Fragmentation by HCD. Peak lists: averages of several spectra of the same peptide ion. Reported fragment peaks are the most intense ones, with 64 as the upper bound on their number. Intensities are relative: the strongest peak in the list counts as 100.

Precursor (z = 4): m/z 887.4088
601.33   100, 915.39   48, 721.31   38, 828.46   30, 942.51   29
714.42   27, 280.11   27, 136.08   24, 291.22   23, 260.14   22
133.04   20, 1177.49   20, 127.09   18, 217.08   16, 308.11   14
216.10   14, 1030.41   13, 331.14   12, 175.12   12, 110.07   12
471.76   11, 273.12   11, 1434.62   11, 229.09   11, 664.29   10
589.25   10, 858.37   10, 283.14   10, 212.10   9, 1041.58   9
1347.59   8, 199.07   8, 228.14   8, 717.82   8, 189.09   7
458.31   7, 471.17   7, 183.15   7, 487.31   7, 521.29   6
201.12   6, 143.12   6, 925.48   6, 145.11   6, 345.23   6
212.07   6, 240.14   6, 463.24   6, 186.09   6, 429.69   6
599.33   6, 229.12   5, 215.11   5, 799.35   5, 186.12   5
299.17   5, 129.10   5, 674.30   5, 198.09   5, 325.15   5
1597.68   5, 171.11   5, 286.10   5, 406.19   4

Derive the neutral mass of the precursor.
Taking the proton mass 1.00728 off the m/z and then multiplying by 4 gives 3545.606 Da.

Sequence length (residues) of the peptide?
Length: 31 residues.

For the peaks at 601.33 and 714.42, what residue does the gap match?
Delta = 113.09; match: leucine or isoleucine (L/I) (residue mass 113.08).

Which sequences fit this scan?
{"(itraq4)-DILDLNNVSESQGLC(cam)FYSGIFDGHGGSNC(cam)AR": "99%"}

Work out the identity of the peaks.
110.07,imm(H)
133.04,imm(C(cam))
136.08,imm(Y)
143.12,internal GL-CO
145.11,whole tag
171.11,internal GL
175.12,y1
186.09,internal QG
189.09,internal SE-CO
198.09,internal SQ-H2O
199.07,internal SE-H2O
201.12,internal LD-CO
216.10,internal SQ
217.08,internal SE
228.14,internal LN
229.09,internal NN
229.12,internal LD
260.14,b1
273.12,internal SQG
280.11,internal C(cam)F-CO
299.17,internal QGL
308.11,internal C(cam)F
331.14,internal GLC(cam)
345.23,a2
406.19,y3
429.69,y8(2+)
458.31,a3
471.17,internal C(cam)FY
589.25,y11(2+)
601.33,b4
664.29,y6
674.30,y13(2+)
714.42,b5
717.82,y14(2+)
721.31,y7
799.35,y15(2+)
828.46,b6
858.37,y8
915.39,y9
925.48,b7-NH3
942.51,b7
1030.41,y10
1041.58,b8
1177.49,y11
1347.59,y13
1434.62,y14
1597.68,y15

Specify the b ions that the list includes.
b1, b4, b5, b6, b7 and b8.